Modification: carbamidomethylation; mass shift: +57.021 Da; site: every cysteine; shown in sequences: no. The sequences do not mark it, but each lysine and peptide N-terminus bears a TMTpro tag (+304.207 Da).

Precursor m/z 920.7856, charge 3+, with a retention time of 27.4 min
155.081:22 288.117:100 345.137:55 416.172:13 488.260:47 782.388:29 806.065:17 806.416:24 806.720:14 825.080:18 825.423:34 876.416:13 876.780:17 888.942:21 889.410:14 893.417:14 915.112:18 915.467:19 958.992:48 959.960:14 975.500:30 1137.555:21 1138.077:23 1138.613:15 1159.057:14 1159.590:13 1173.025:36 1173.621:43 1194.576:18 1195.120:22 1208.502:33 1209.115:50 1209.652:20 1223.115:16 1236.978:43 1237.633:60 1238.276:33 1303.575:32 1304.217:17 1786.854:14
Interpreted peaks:
| m/z | ion |
|---|---|
| 288.117 | y3 +PGD |
| 345.137 | y4 +G |
| 416.172 | y5 +A |
| 893.417 | y19++ |
| 975.500 | b5 |
| 488.260 | b5++ |
| 958.992 | b14++ |
| 1137.555 | b18++ |
| 915.112 | prec-NH3+++ |
Proposed peptide: QRQEEPPPGPQRPDQSAAAAGPGD
P(correct): 0.60
Observed mass: 2759.335 Da

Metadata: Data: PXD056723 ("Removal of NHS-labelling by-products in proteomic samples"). The study covers Homo sapiens and Bos taurus. Experimental condition: strain: Expi293; material: cell line tryptic peptides; treatment: Tris quench. The digestion used trypsin. Instrument: Orbitrap Ascend, HCD.